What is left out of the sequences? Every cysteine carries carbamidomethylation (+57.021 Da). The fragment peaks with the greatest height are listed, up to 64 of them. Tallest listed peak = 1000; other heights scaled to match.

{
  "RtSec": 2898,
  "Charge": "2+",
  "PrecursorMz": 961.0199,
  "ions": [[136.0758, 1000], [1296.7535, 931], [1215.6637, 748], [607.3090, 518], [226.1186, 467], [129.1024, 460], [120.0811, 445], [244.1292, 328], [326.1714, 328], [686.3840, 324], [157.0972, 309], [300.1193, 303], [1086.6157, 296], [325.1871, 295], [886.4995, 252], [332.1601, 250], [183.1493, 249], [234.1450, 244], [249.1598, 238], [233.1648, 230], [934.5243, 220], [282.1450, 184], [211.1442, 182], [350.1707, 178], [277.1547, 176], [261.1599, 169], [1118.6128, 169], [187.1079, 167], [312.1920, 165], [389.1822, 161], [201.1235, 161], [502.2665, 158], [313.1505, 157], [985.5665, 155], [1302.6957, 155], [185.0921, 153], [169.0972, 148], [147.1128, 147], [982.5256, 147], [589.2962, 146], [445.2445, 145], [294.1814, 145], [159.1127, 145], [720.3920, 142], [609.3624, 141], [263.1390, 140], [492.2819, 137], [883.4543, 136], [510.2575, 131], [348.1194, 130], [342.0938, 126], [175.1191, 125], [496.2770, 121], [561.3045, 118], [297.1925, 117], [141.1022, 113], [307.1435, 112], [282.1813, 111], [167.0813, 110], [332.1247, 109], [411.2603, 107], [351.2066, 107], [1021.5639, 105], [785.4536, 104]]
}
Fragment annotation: 129.1024 [a2] | 136.0758 [imm. Y] | 147.1128 [y1] | 157.0972 [b2] | 226.1186 [b3-H2O] | 234.1450 [y2] | 244.1292 [b3] | 282.1450 [SPP internal] | 325.1871 [b4-H2O] | 326.1714 [PLD internal] | 332.1601 [SVY-H2O internal] | 350.1707 [SVY internal] | 492.2819 [PPSPL internal] | 496.2770 [y4] | 510.2575 [PSPLD internal] | 607.3090 [PPSPLD internal] | 609.3624 [y5] | 934.5243 [y8] | 1021.5639 [y9] | 1118.6128 [y10] | 1215.6637 [y11] | 1302.6957 [y12]
Hits:
1. GVSVYLSPPSPLDLYVSK (99%)
Molecular formula: C90H141N19O27
Monoisotopic mass: 1920.0244 Da
Error: +0.4 ppm
Intensity explained: 46%
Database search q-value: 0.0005
Observed mass: 1920.025 Da
Order not shown by the fragments: G1-V2, V4-L6, P11-D13, Y15-V16
Another precursor seems to contribute: LFDSYPITVTVPEVVSR (2+), giving 175.1191 [y1] | 261.1599 [b2] | 686.3840 [y6] | 785.4536 [y7] | 886.4995 [y8] | 985.5665 [y9] | 1086.6157 [y10] | 1296.7535 [y12]

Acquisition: Organism(s): Equus caballus. Recorded for this sample: material: synovial fluid; extract: native (no depletion). Peptides were generated by digestion with trypsin. These spectra were measured on Q Exactive.